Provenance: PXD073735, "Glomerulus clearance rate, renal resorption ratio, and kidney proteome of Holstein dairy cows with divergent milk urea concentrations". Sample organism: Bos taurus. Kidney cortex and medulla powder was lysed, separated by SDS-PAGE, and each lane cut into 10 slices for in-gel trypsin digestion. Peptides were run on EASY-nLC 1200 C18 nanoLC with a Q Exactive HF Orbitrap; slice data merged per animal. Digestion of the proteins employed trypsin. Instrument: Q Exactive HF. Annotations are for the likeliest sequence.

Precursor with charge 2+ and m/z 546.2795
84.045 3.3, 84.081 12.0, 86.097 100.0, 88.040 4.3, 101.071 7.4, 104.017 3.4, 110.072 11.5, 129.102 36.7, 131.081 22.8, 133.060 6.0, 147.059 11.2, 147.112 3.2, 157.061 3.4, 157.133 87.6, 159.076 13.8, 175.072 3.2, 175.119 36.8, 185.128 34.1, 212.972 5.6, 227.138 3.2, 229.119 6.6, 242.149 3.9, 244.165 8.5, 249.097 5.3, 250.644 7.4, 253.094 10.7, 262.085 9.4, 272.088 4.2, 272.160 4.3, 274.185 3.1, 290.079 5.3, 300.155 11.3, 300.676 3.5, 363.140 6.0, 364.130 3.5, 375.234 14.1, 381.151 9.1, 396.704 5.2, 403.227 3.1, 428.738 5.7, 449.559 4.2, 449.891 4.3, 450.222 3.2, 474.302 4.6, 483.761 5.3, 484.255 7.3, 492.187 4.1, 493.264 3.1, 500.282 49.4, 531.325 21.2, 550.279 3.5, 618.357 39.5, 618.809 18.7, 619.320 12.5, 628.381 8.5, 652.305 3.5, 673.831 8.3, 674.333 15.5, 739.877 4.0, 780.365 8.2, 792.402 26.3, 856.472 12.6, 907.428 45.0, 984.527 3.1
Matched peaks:
m/z 86.097: immonium L/I
m/z 157.133: a2
m/z 907.428: y8
m/z 618.357: y6
m/z 175.119: y1
m/z 185.128: b2
m/z 792.402: y7
m/z 531.325: y5
m/z 375.234: y3
m/z 300.155: b3
m/z 262.085: internal-C(+71.04)S
m/z 229.119: internal-LD
m/z 290.079: internal-DC(+71.04)
m/z 396.704: y7^2
m/z 474.302: y4
m/z 272.160: a3
m/z 88.040: immonium D
m/z 300.676: y6-H2O^2
m/z 274.185: y2
Rank 1: ALDC(+71.04)SGVTVR (confidence 99%)
Modified residues: propionamide on C4 | Formula: C44H78N14O16S | Share of listed intensity explained: 54% | Bond coverage: 8 of 9 | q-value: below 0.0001 | Measured neutral mass: 1090.544 Da